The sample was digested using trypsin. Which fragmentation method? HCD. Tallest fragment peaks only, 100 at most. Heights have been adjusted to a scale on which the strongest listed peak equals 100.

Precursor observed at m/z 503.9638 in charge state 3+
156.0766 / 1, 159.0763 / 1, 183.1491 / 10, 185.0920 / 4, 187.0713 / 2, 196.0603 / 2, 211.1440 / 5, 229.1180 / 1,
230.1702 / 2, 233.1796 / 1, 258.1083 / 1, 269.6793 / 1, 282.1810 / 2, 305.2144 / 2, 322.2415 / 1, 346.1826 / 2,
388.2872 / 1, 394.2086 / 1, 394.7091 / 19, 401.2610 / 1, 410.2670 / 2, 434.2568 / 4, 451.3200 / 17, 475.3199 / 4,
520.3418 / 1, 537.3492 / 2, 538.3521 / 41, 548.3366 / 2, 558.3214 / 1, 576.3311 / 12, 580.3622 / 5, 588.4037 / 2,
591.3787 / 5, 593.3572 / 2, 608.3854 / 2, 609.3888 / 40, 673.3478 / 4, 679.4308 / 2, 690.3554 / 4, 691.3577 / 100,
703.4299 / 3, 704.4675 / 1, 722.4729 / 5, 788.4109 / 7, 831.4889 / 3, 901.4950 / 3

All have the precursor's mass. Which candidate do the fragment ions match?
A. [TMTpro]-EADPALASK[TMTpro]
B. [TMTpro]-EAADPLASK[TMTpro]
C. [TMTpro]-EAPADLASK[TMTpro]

[TMTpro]-EAADPLASK[TMTpro], option B. How many b and y ions match? 8 for A, 11 for B and 8 for C.

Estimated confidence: 99%
Fragment assignments: int AS at 159.0763, int PL-CO at 183.1491, int AD at 187.0713, int PL at 211.1440, int AAD at 258.1083, y2++ at 269.6793, int PLA at 282.1810, tag ion at 305.2144, y5-H2O++ at 401.2610, y5++ at 410.2670, b1 at 434.2568, y1 at 451.3200, y2-H2O at 520.3418, y2 at 538.3521, a3 at 548.3366, b3-H2O at 558.3214, b3 at 576.3311, y3-H2O at 591.3787, y3 at 609.3888, b4-H2O at 673.3478, b4 at 691.3577, y4-H2O at 704.4675, y4 at 722.4729, b5 at 788.4109, b6 at 901.4950